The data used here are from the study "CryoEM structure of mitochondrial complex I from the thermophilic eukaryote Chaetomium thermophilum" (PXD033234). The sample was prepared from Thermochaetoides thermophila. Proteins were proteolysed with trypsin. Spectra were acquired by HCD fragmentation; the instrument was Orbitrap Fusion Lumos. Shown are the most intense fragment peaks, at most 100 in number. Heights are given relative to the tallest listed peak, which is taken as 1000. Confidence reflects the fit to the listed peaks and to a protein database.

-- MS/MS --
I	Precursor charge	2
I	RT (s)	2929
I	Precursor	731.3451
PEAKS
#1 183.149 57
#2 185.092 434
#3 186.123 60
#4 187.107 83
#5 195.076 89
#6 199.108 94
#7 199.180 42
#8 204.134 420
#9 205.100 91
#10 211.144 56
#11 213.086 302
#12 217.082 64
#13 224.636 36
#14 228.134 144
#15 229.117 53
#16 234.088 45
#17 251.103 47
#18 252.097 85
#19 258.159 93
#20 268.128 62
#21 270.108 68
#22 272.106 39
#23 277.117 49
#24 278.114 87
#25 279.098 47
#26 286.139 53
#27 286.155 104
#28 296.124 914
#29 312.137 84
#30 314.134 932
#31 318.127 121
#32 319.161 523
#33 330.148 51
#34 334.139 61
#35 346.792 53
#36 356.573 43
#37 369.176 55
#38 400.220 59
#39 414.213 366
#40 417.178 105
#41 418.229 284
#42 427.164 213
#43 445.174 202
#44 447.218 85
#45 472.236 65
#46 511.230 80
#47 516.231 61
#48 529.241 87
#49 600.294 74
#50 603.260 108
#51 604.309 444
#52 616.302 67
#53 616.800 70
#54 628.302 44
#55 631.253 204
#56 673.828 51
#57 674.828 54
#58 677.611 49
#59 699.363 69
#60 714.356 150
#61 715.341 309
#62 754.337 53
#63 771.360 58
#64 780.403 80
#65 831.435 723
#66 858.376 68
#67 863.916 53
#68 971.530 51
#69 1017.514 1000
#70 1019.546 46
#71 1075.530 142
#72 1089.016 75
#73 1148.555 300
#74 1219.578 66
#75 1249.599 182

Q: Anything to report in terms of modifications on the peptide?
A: No, there is none to report.

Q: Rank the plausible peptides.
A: DPTMWVQWVDGK (near certain)

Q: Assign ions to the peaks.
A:
- y_2+, 204.134
- y_3+, 319.161
- y_4+, 418.229
- y_5+, 604.309
- y_7+, 831.435
- y_8+, 1017.514
- y_9+, 1148.555
- y_10+, 1249.599
- y_11++, 673.828
- b_2+, 213.086
- b_3+, 314.134
- b_4+, 445.174
- b_5+, 631.253
- b_7+, 858.376
- y_2-H2O+, 186.123
- y_2-NH3+, 187.107
- y_4-H2O+, 400.220
- y_6-H2O+, 714.356
- y_6-NH3+, 715.341
- y_10-H2O++, 616.302
- b_2-H2O+, 195.076
- b_3-H2O+, 296.124
- b_4-H2O+, 427.164
- a_2+, 185.092
- a_3+, 286.139
- a_4+, 417.178
- a_5+, 603.260
- internal-PT, 199.108
- internal-VQ, 228.134
- internal-WV-CO, 258.159
- internal-WV, 286.155
- internal-PTM-H2O, 312.137
- internal-MW, 318.127
- internal-PTM, 330.148
- internal-WVQ, 414.213
- internal-QWVD, 529.241
- internal-WVQW, 600.294
- y_10-H2O++ isotope, 616.800

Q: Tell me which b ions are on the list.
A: b2, b3, b4, b5 and b7.

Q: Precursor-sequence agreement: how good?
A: The computed m/z is 731.3452; the error is therefore -0.1 ppm.

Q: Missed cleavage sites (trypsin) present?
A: The peptide contains none.